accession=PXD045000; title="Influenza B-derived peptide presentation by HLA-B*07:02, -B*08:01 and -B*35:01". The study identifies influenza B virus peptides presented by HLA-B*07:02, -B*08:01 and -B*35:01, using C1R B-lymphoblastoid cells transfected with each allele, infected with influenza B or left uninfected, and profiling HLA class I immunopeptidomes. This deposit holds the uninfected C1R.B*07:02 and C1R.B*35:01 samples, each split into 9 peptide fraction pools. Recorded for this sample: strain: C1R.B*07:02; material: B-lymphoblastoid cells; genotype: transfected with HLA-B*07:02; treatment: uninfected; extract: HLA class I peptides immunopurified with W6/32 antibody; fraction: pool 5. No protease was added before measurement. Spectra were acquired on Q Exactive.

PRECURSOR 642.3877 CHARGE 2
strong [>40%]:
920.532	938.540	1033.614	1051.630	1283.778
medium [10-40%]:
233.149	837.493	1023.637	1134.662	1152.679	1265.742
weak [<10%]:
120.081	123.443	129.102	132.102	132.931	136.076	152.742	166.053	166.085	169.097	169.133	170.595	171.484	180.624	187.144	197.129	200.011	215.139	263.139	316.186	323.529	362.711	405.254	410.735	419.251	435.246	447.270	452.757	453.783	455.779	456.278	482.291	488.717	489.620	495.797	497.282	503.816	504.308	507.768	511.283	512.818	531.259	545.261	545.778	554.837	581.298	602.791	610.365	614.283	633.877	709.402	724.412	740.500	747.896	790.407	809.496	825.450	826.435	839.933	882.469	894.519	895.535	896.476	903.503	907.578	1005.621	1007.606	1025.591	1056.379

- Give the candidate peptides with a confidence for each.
  KPRDLNLTITL
Probability: 0.99

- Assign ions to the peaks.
  938.540  b8
920.532  b8-18
1051.630  b9
1033.614  b9-18
1023.637  a9
233.149  y2
1134.662  b10-18
1152.679  b10
837.493  b7
215.139  y2-18
419.251  b7^2
132.102  y1
809.496  a7
724.412  b6
633.877  parent-17^2
610.365  b5
362.711  b6^2
709.402  internal-PRDLNL
316.186  internal-TIT
497.282  b4
410.735  b7-17^2